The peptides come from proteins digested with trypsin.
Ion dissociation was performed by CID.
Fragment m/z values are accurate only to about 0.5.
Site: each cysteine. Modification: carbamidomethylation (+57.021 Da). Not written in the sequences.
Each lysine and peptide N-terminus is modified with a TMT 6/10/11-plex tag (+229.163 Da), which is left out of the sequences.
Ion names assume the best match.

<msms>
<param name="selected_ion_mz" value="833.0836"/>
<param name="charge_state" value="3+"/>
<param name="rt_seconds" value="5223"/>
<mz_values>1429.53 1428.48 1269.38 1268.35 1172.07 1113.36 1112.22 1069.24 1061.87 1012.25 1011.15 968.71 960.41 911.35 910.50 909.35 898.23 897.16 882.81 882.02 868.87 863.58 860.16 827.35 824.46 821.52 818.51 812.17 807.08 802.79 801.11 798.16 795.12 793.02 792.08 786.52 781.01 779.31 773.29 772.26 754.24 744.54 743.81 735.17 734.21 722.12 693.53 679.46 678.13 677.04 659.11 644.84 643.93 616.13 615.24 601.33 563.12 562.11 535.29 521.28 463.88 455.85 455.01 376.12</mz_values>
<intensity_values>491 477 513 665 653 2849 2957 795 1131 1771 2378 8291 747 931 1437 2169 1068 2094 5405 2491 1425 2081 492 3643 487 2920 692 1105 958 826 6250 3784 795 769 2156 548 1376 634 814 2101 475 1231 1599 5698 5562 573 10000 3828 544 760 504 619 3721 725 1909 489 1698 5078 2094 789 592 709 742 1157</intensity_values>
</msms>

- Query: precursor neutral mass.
  2496.229 Da, the result of (m/z minus 1.00728) times 3.

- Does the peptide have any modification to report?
  No modifications to list.

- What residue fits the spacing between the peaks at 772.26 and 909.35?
  The interval measures 137.09 and matches histidine (H), residue mass 137.06.

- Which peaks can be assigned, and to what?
  376.12  y1
562.11  y2
677.04  y3
734.21  y4
897.16  y5
1011.15  y6
1112.22  y7
1428.48  y10
795.12  y11++
863.58  y12++
772.26  b5
909.35  b6
455.01  b6++
535.29  b7++
615.24  b8++
643.93  b9++
693.53  b10++
743.81  b11++
801.11  b12++
882.81  b13++
968.71  b15++
1061.87  b16++
754.24  b5-H2O
735.17  b11-H2O++ or b11-NH3++
563.12  y2 isotope
773.29  b5 isotope
898.23  y5 isotope
910.50  b6 isotope
1012.25  y6 isotope
1429.53  y10 isotope

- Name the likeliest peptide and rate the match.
  IQSTLHCCGVTNYGDWK
Posterior probability: 99%